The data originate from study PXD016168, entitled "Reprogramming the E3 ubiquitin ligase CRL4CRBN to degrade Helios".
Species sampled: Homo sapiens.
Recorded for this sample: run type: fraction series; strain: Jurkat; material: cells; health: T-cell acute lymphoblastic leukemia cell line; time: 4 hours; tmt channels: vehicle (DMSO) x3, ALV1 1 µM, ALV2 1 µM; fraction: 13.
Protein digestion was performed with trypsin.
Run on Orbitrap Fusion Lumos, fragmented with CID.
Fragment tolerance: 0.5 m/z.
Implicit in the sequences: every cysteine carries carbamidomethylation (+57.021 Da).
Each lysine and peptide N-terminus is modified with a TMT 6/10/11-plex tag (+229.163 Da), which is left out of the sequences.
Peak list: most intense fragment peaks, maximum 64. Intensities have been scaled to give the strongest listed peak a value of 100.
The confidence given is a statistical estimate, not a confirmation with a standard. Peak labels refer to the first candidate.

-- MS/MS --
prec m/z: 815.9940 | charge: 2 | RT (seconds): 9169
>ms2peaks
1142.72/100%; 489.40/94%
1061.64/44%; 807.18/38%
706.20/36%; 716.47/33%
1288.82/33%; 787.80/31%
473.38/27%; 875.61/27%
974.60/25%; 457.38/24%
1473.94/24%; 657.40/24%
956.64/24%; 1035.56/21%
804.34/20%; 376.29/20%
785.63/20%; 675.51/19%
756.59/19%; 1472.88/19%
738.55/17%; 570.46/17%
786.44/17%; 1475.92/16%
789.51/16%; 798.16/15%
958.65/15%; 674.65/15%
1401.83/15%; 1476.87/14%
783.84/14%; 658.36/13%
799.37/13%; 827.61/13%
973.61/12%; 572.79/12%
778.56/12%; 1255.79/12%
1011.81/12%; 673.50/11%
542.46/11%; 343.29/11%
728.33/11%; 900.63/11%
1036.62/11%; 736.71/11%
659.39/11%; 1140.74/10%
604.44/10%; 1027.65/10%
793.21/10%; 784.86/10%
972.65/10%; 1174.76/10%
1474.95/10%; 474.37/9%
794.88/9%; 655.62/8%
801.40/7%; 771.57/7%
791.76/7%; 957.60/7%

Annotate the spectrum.
b9 (1142.72); y2 (489.40); y8 (1061.64); precursor-H2O 2+ (807.18); y10 (1288.82); y6 (875.61); y7 (974.60); b2 (457.38); b4 (657.40); b7 (956.64); y1 (376.29); y4 (675.51); b5 (756.59); b5-H2O (738.55); b3 (570.46); b4 isotope (658.36); b6 (827.61); b10 (1255.79); a3 (542.46); b1 (343.29); y3 (604.44); b8 (1027.65); y9 (1174.76)

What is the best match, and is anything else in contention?
INISVAEADLK
Match probability: 99%